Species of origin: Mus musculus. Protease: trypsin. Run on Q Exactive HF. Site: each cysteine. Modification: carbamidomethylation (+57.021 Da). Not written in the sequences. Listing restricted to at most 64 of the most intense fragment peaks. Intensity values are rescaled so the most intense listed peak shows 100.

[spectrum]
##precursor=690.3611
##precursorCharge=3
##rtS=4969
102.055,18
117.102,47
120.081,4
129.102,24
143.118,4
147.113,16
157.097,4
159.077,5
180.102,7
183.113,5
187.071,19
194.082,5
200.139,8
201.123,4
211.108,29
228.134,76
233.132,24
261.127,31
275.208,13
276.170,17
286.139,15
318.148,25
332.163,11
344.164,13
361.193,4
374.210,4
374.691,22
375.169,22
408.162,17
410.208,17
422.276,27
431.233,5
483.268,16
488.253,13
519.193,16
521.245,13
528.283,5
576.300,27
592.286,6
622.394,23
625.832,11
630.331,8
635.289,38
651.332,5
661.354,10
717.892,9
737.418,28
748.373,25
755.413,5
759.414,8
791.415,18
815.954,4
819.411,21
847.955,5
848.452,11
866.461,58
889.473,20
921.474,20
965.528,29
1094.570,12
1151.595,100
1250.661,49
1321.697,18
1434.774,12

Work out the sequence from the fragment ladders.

The precursor at m/z 690.3611 with charge 3+ has a neutral mass of 2068.061 Da.

y ions read from the C-terminal end; the starting point is water plus a proton (19.018):
y1 147.113: +128.095 = K
y2 275.208: +128.095 = K
y3 422.276: +147.068 = F
y5 622.394: +200.118 = a gap that fits L/I + S, or T + V (order open)
y6 737.418: +115.024 = D
y7 866.461: +129.043 = E
y8 965.528: +99.067 = V
y9 1094.570: +129.042 = E
y10 1151.595: +57.025 = G
y11 1250.661: +99.066 = V
y12 1321.697: +71.036 = A
y13 1434.774: +113.077 = L/I
Taking the last y ion from MH+ leaves 634.29 = unidentified residues

Reading the b ions from the N-terminus, with a proton (1.007) as the start:
b2 228.134: +227.127 = a gap that fits A + R, or L/I + N, or Q + V (order open)
b3 375.169: +147.035 = M(+15.99)
b4 488.253: +113.084 = L/I
b5 635.289: +147.036 = M(+15.99)
b6 748.373: +113.084 = L/I
b7 819.411: +71.038 = A

These singly charged ions give only part of the sequence: <gap 227.127>M(ox)LM(ox)LAVGEVED<gap 200.118>FKK. Leu and Ile weigh the same, so both are written L.

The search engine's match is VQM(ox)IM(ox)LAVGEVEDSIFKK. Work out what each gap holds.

VQ weighs 227.127, for the gap of 227.127.
SI weighs 200.116, for the gap of 200.118.
Whole peptide: calculated 2068.058 Da, measured 2068.061.

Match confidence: 99%
Peak assignments: 147.113 (y_1), 275.208 (y_2), 422.276 (y_3), 622.394 (y_5), 737.418 (y_6), 866.461 (y_7), 965.528 (y_8), 483.268 (y_8^2), 1094.570 (y_9), 1151.595 (y_10), 576.300 (y_10^2), 1250.661 (y_11), 625.832 (y_11^2), 1321.697 (y_12), 661.354 (y_12^2), 1434.774 (y_13), 717.892 (y_13^2), 791.415 (y_14^2), 847.955 (y_15^2), 921.474 (y_16^2), 228.134 (b_2), 375.169 (b_3), 488.253 (b_4), 635.289 (b_5), 748.373 (b_6), 819.411 (b_7), 129.102 (y_1-18), 848.452 (y_7-18), 759.414 (y_14-64^2), 815.954 (y_15-64^2), 889.473 (y_16-64^2), 211.108 (b_2-17), 755.413 (b_7-64), 200.139 (a_2), 157.097 (VG internal), 159.077 (GE-28 internal), 183.113 (SI-18 internal), 187.071 (GE internal), 201.123 (SI internal), 233.132 (M(ox)I-28 internal), 261.127 (M(ox)I internal), 276.170 (FK internal), 286.139 (VGE internal), 332.163 (M(ox)LA internal), 374.210 (IM(ox)L internal), 408.162 (M(ox)IM(ox) internal), 431.233 (M(ox)LAV internal), 521.245 (M(ox)IM(ox)L internal), 102.055 (Imm-E), 120.081 (Imm-F)